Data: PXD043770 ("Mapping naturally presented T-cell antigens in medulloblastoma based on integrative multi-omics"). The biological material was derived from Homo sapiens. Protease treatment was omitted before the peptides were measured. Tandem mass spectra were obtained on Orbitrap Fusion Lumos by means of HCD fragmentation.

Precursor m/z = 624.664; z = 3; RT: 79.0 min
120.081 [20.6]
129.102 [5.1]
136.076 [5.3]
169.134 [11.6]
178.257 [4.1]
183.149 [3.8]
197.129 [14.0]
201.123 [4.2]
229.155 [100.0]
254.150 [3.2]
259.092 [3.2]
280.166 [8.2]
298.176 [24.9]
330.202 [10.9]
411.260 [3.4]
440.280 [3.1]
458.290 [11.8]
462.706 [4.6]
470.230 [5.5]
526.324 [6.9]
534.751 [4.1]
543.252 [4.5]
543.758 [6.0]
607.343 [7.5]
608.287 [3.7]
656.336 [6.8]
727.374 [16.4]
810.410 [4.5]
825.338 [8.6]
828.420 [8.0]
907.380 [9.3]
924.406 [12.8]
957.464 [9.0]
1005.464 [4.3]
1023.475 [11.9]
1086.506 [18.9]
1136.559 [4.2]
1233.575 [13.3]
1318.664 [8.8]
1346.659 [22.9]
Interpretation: GERAELATEEFLPVTPI
Estimated probability: 99%
Calculated mass: 1870.9676 Da
Bond coverage: 10 of 16
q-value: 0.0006
Protein: 26S proteasome non-ATPase regulatory subunit 2 (PSMD2, Q13200)
Position in protein: 877-893
Taxon: Homo sapiens
Fragment matches:
120.081 [20.6] (imm(F))
129.102 [5.1] (none)
136.076 [5.3] (none)
169.134 [11.6] (internal-PV-CO)
178.257 [4.1] (none)
183.149 [3.8] (none)
197.129 [14.0] (internal-PV)
201.123 [4.2] (internal-VT)
229.155 [100.0] (y2)
254.150 [3.2] (none)
259.092 [3.2] (internal-EE)
280.166 [8.2] (internal-PVT-H2O)
298.176 [24.9] (internal-PVT)
330.202 [10.9] (y3)
411.260 [3.4] (y4-H2O)
440.280 [3.1] (none)
458.290 [11.8] (none)
462.706 [4.6] (none)
470.230 [5.5] (b9-H2O++)
526.324 [6.9] (y5)
534.751 [4.1] (b10-H2O++)
543.252 [4.5] (b5)
543.758 [6.0] (b10++)
607.343 [7.5] (none)
608.287 [3.7] (b11-H2O++)
656.336 [6.8] (b6)
727.374 [16.4] (b7)
810.410 [4.5] (b8-H2O)
825.338 [8.6] (none)
828.420 [8.0] (b8)
907.380 [9.3] (none)
924.406 [12.8] (none)
957.464 [9.0] (b9)
1005.464 [4.3] (none)
1023.475 [11.9] (none)
1086.506 [18.9] (b10)
1136.559 [4.2] (none)
1233.575 [13.3] (b11)
1318.664 [8.8] (a12)
1346.659 [22.9] (b12)